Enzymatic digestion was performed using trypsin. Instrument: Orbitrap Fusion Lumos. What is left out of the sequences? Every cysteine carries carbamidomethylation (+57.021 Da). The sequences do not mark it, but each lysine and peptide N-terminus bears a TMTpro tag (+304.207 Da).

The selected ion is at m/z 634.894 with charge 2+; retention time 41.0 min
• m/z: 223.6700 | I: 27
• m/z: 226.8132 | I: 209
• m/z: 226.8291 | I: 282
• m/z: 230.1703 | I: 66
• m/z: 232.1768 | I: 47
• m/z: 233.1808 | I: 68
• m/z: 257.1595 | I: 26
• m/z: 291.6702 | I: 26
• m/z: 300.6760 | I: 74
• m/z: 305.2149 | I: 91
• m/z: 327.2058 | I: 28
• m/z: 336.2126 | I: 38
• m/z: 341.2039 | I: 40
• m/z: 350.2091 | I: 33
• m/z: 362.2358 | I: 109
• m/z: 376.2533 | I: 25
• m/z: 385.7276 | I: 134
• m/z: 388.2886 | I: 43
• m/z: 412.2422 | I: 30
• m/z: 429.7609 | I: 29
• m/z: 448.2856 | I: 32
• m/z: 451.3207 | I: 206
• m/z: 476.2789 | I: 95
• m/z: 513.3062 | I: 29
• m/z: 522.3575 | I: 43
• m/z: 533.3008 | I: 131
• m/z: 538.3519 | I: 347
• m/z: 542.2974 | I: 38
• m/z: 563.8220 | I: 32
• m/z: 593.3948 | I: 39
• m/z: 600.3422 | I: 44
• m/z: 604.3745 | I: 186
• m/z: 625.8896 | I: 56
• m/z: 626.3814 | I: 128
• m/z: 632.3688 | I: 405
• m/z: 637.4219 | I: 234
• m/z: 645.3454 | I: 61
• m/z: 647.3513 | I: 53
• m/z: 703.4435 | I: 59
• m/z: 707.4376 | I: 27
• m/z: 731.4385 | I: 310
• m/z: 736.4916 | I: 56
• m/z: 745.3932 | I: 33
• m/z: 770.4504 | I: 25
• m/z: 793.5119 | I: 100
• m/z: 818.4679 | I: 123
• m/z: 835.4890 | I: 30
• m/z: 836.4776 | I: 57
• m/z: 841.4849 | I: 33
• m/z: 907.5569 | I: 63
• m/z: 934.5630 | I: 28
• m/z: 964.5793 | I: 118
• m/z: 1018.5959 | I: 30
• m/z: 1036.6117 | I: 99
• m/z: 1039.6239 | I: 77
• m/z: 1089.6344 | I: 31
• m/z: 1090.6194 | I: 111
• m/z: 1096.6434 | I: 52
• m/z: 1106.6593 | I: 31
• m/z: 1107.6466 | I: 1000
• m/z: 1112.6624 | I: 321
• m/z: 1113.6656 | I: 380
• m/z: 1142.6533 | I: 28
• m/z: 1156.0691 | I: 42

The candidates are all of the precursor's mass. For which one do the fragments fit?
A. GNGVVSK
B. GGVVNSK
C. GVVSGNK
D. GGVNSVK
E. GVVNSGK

GNGVVSK, choice A. Matched b and y ions by option: 12 for A, 6 for B, 4 for C, 6 for D and 4 for E.

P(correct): 99%
Fragment ions: cleaved tag = 305.21, b1 = 362.24, a2 = 448.29, y1 = 451.32, b2 = 476.28, b3 = 533.30, y2 = 538.35, a4 = 604.37, p-H2O(2+) = 625.89, p-NH3(2+) = 626.38, b4 = 632.37, y3 = 637.42, a5 = 703.44, b5 = 731.44, y4 = 736.49, y5 = 793.51, b6 = 818.47, y6 = 907.56
Probable second peptide in the scan: AHSVAAQGGINAAK, 3+, precursor 635.04. Ions: y2 = 522.36, y3 = 593.39, b3 = 600.34, y4 = 707.44, b5 = 770.45, b6 = 841.48, y7 = 934.56